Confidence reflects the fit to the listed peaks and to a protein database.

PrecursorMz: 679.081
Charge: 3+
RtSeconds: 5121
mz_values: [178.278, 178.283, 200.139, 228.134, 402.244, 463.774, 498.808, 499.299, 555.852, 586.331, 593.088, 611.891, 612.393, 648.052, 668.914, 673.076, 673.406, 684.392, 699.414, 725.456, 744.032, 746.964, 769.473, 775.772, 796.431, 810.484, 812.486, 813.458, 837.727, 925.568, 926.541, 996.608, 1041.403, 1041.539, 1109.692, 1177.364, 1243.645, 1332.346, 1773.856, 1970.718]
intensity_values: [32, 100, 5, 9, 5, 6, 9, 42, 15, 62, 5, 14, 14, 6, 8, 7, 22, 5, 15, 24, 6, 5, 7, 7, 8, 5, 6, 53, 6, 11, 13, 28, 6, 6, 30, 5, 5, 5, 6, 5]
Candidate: KLGIEVTALALINLSPLNR (very high)
Formula: C92H163N25O26
Calculated mass: 2034.2201 Da
Intensity explained: 62%
Bond coverage: 9 of 18
Source protein: Transcriptional regulator AzlB (azlB, O07920)
Measured neutral mass: 2034.221 Da
Fragment annotation: 200.14 (int(IN-CO)), 228.13 (int(IN)), 402.24 (y3), 463.77 (y8²⁺), 498.81 (b10²⁺), 499.30 (y4), 586.33 (y5), 611.89 (b12²⁺), 612.39 (b12²⁺ isotope), 668.91 (b13²⁺), 673.08 (prec-H2O³⁺), 673.41 (prec-NH3³⁺), 699.41 (y6), 725.46 (b14²⁺), 796.43 (y7-NH3), 812.49 (b8), 813.46 (y7), 925.57 (b9), 926.54 (y8), 996.61 (b10), 1109.69 (b11)

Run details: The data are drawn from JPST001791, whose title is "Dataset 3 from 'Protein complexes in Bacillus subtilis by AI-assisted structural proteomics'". The sample under study is from Bacillus subtilis subsp. subtilis str. 168. Experimental condition: strain: 168; material: cells, soluble proteome; treatment: in-cell crosslinking with DSSO; extract: crosslinked peptides enriched by cation exchange and size exclusion chromatography. The proteins had been digested by trypsin. MS instrument: Orbitrap Fusion Lumos.